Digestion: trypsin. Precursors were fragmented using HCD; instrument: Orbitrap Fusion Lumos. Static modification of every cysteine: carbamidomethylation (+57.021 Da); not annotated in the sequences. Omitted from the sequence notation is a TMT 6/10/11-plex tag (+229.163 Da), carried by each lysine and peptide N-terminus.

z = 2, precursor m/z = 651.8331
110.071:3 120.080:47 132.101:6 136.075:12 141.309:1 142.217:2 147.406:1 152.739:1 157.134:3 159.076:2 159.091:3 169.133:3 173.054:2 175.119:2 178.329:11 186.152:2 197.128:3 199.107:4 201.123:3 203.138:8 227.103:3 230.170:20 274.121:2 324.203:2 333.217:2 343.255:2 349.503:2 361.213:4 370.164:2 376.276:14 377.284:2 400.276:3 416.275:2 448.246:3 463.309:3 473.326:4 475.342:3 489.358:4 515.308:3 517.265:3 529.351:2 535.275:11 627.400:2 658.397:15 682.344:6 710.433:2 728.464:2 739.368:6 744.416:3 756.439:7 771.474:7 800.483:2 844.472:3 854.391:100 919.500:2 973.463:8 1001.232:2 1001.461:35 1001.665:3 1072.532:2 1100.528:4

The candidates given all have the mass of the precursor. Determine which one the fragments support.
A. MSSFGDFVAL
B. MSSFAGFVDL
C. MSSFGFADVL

Choice A, MSSFGDFVAL. b and y ions that find a matching peak: 10 for A, 5 for B and 6 for C.

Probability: 99%
Interpreted peaks: y1 at 132.101, y2 at 203.138, b1 at 361.213, b2 at 448.246, b3 at 535.275, b4 at 682.344, b5 at 739.368, b6 at 854.391, b7 at 1001.461, b8 at 1100.528, b3-H2O at 517.265, a1 at 333.217, a7 at 973.463, a8 at 1072.532, GD internal at 173.054, immonium F at 120.080, cleaved tag at 230.170